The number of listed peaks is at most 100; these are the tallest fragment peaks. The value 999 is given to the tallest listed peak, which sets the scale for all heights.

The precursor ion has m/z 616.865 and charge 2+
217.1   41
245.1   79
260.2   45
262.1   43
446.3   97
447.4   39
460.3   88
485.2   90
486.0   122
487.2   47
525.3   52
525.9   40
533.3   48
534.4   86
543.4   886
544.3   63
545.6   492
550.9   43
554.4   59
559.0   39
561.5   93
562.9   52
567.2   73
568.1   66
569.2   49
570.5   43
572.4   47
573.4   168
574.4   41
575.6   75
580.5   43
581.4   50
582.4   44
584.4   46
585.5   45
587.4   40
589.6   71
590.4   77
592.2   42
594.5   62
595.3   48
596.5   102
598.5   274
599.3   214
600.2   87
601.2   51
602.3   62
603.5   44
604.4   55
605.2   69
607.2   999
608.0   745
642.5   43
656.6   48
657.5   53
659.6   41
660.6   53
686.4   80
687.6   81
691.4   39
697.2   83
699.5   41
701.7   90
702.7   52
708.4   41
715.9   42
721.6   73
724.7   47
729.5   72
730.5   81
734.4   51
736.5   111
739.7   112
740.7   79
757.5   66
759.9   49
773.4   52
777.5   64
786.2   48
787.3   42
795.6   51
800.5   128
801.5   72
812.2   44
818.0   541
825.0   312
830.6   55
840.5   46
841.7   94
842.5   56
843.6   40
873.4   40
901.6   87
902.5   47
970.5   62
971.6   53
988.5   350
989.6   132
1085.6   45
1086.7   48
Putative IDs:
1) FPSTNILTVLK | 70%
2) FPSTNLLTVLK | 25%
I/L variants: identical fragment masses.
Observed mass: 1231.715 Da
Assigned peaks, taking the likeliest candidate: y2 260.2 | y4 460.3 | y5 573.4 | y6 686.4 | y7 800.5 | y8 901.6 | y9 988.5 | y10 1085.6 | y10^2+ 543.4 | b2 245.1 | b7 773.4 | b10 1086.7 | y9-H2O 970.5 | y9-H2O^2+ 486.0 | y10-H2O^2+ 534.4 | a2 217.1 | y5 isotope 574.4 | y7 isotope 801.5 | y8 isotope 902.5 | y9 isotope 989.6

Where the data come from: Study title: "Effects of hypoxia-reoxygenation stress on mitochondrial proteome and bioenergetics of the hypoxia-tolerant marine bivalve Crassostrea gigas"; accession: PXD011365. The sample was taken from Magallana gigas. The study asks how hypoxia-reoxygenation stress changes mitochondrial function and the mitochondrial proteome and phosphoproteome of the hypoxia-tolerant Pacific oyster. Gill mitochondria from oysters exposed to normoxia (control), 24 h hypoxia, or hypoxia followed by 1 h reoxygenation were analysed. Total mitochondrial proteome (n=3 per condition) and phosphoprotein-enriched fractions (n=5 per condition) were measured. Conditions of this sample: material: gill mitochondria; extract: phosphoprotein-enriched mitochondrial proteins. The digestion used trypsin. Dissociation method: CID. Fragments were measured at unit resolution, so match them within 0.5 m/z.